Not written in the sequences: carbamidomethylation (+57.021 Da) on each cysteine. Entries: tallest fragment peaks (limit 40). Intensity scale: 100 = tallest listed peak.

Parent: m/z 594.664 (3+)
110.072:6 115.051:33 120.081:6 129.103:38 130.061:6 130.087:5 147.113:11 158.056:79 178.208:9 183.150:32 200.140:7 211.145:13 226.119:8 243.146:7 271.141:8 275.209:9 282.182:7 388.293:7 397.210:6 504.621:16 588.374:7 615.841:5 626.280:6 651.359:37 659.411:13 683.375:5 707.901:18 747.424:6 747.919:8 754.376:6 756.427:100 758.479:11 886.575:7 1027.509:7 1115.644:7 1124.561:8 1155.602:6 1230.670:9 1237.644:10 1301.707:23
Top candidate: [+42.0106]-NIPIADNDKVAAELKK with an M+1 precursor
Confidence: likely
Not ruled out: [+42.0106]-N[+0.9840]IPIADNDKVAAELKK (unlikely)
A deamidated peptide is hard to tell from a heavier isotope of the unmodified one.
Precursor neutral mass: 1780.970 Da (M+1 peak)
Fragment annotation for the leading candidate: 147.113 is y1 | 275.209 is y2 | 388.293 is y3 | 588.374 is y5 | 659.411 is y6 | 758.479 is y7 | 886.575 is y8 | 1115.644 is y10 | 1230.670 is y11 | 615.841 is y11^2 | 1301.707 is y12 | 651.359 is y12^2 | 707.901 is y13^2 | 756.427 is y14^2 | 504.621 is y14^3 | 129.103 is y1-18 | 130.087 is y1-17 | 747.424 is y14-18^2 | 747.919 is y14-17^2 | 183.150 is int(IP-28) | 211.145 is int(IP) | 282.182 is int(PIA) | 397.210 is int(PIAD) | 626.280 is int(PIADND)

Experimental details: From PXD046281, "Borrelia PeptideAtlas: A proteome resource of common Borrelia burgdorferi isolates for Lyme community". The sample was taken from Borreliella burgdorferi. Conditions of this sample: run type: fraction series; strain: B31-5A4; extract: total proteome, high pH reversed-phase fractionation; fraction: fraction 13.